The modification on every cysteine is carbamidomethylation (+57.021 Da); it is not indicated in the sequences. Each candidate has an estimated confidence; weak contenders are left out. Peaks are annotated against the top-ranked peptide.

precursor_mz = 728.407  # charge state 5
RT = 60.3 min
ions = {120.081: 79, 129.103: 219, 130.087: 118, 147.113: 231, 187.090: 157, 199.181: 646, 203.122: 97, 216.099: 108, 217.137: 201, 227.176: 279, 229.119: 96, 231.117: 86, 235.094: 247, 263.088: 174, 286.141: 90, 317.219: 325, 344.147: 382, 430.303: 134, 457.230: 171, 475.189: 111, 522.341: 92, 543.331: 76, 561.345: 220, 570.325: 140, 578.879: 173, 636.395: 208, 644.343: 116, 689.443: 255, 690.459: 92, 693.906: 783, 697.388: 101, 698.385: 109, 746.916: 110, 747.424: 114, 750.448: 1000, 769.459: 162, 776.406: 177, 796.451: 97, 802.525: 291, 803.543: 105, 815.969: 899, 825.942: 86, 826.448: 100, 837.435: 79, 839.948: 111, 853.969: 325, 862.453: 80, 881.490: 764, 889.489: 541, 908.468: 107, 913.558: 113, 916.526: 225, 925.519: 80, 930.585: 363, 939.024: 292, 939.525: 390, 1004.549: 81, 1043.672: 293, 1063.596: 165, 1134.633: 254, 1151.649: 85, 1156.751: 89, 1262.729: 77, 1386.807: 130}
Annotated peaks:
y1	147.113
y3	317.219
y4	430.303
y5	561.345
y6	689.443
y7	802.525
y8	930.585
y9	1043.672
y9++	522.341
y10	1156.751
y10++	578.879
y11++	636.395
y12	1386.807
y12++	693.906
y13++	750.448
y14++	815.969
y15++	881.490
b2	227.176
b5	570.325
b7	769.459
b8	916.526
b9	1063.596
b10	1134.633
b11	1262.729
b12++	697.388
b13++	746.916
b14++	796.451
b15++	853.969
b16++	889.489
b17++	939.024
b18++	1004.549
y1-H2O	129.103
y1-NH3	130.087
y8-NH3	913.558
a2	199.181
int. MV-CO	203.122
int. SQ	216.099
int. LD	229.119
int. MV	231.117
int. MM-CO	235.094
int. MM	263.088
int. VDA	286.141
int. LDD	344.147
int. LDDL	457.230
int. MLDD	475.189
imm F	120.081
b13++ isotope	747.424
b17++ isotope	939.525
ID: LISQQKAFFAKMVVDAVMMLDDLLQLKMIGIK - 99%
Modified residues: none
Formula: C166H281N39O43S4

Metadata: organism=Homo sapiens. Proteolysis: trypsin. Which fragmentation method? HCD.